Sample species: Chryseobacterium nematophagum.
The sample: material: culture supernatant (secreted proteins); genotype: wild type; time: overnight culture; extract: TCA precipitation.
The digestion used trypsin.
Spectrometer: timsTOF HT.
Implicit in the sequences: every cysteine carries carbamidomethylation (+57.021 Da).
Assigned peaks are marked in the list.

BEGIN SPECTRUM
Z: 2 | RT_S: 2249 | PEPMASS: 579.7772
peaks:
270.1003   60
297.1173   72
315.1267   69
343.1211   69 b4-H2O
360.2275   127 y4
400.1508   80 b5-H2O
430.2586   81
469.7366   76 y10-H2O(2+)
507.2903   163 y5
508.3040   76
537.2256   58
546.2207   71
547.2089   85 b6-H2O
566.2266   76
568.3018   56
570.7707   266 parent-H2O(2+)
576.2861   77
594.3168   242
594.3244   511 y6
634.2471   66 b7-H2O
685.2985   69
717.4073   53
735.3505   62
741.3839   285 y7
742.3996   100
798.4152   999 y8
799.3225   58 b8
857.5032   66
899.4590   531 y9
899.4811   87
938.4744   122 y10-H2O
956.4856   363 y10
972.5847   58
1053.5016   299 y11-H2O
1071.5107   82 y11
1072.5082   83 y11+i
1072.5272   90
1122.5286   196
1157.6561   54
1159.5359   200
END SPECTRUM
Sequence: SN(deam)GTGFSFGVGK 0.95
Modified residues: deamidation on N2; Formula: C51H75N13O18; Monoisotopic mass: 1157.5353 Da; Precursor mass error: +3.9 ppm; Matched intensity: 68%; Bond coverage: 8 of 11; Organism: Chryseobacterium nematophagum; Measured neutral mass: 1157.540 Da; Order not fixed by the main ion series: G9-K12